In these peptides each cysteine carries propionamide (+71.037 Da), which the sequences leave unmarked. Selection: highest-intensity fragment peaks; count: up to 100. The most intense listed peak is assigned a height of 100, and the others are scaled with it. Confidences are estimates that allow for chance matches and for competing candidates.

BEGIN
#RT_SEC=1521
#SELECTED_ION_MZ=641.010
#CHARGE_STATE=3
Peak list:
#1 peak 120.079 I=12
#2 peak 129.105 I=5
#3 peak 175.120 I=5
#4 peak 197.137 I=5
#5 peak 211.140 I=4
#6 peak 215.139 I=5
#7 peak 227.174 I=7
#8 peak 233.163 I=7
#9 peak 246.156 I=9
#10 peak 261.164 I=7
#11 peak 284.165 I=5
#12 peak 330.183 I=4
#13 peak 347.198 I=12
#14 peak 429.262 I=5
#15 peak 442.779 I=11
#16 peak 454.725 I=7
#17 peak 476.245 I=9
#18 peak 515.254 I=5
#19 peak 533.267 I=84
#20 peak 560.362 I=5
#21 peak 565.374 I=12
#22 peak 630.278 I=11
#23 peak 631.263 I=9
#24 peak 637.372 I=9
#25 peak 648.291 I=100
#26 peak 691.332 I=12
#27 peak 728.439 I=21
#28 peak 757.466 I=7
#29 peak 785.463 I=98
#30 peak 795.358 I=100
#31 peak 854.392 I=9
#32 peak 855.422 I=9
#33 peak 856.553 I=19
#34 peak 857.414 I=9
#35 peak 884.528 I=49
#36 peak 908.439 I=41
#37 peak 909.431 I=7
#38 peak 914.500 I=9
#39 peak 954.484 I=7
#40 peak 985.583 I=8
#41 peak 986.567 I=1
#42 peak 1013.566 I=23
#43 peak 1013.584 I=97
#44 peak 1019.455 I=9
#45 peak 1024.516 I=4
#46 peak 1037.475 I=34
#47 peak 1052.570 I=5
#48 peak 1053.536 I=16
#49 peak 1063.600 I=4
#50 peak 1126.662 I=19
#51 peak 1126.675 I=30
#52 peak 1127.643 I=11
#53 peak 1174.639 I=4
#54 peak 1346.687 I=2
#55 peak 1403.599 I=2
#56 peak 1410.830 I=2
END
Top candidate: VVRPIYGVELFDGETAR
Estimated confidence: confident, 99%
Other candidates: none in contention
Explained intensity: 76% | Protein: Titin (A0A8P4FY84) | Location: 4484-4500 | Taxon: Dicentrarchus labrax | Order taken from the database: V1-I5
Assigned peaks: F immonium = 120.079, y1 = 175.120, y2 = 246.156, y3-NH3 = 330.183, y3 = 347.198, b8²⁺ = 442.779, y8²⁺ = 454.725, y4 = 476.245, y5-H2O = 515.254, y5 = 533.267, b5 = 565.374, y6-H2O = 630.278, y6-NH3 = 631.263, b11²⁺ = 637.372, y6 = 648.291, b6 = 728.439, a7 = 757.466, b7 = 785.463, y7 = 795.358, b8 = 884.528, y8 = 908.439, a9 = 985.583, b9 = 1013.584, y9 = 1037.475, b10 = 1126.662

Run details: Taxonomy: Dicentrarchus labrax. Recorded for this sample: run type: pooled QC. The protease here was trypsin. For these measurements the instrument was TripleTOF 5600.